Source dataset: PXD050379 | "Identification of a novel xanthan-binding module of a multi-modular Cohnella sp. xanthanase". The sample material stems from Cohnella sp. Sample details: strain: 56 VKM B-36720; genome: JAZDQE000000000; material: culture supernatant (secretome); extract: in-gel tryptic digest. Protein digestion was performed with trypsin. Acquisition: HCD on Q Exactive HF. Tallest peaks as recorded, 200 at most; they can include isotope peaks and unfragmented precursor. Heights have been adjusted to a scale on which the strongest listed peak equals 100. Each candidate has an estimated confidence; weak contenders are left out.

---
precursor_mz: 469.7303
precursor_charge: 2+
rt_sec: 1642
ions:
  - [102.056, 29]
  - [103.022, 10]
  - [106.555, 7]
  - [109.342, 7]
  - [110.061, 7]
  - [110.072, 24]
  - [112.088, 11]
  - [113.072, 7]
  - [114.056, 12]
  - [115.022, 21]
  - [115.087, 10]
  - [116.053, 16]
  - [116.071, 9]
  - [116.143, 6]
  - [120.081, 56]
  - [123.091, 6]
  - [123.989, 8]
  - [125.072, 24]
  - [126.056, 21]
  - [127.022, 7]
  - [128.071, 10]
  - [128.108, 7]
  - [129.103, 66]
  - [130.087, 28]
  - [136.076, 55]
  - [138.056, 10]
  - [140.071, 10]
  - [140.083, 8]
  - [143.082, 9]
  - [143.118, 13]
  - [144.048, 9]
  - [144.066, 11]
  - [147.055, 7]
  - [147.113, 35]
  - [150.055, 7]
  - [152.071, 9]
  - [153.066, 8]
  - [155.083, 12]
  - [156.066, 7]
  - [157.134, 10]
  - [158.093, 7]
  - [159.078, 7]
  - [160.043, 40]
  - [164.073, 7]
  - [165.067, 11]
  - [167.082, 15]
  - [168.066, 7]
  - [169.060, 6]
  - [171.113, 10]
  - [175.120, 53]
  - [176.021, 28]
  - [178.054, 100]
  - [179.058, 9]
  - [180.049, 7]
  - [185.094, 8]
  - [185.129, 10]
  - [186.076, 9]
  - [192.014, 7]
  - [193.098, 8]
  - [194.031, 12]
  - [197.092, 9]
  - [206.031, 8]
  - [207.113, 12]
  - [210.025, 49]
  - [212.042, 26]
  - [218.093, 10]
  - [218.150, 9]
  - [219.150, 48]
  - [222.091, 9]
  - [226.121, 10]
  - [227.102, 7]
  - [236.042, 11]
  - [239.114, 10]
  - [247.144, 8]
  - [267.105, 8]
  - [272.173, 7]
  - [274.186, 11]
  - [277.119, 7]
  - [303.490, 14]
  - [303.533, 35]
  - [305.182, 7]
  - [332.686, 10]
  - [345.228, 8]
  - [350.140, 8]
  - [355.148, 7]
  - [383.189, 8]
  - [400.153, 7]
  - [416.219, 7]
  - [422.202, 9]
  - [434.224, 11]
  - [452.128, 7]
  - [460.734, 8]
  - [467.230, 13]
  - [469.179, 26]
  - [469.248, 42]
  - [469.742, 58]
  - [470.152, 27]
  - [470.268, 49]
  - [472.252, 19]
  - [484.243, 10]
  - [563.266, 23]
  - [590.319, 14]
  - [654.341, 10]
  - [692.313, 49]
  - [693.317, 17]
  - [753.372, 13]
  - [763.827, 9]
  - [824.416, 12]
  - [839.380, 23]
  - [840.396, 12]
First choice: VFEEESAK (confidence 99%)
Mods: none
Calculated mass: 937.4393 Da
Mass error: +7.2 ppm
Intensity explained: 23%
Bond coverage: 7 of 7
Order not fixed by the main ion series: none
Peak annotations: y1+ = 147.113 | y2+ = 218.150 | y3+ = 305.182 | y4+ = 434.224 | y5+ = 563.266 | y6+ = 692.313 | y7+ = 839.380 | b2+ = 247.144 | y1-H2O+ = 129.103 | y1-NH3+ = 130.087 | y4-H2O+ = 416.219 | a2+ = 219.150 | imm. E = 102.056 | imm. F = 120.081 | y6+ 13C = 693.317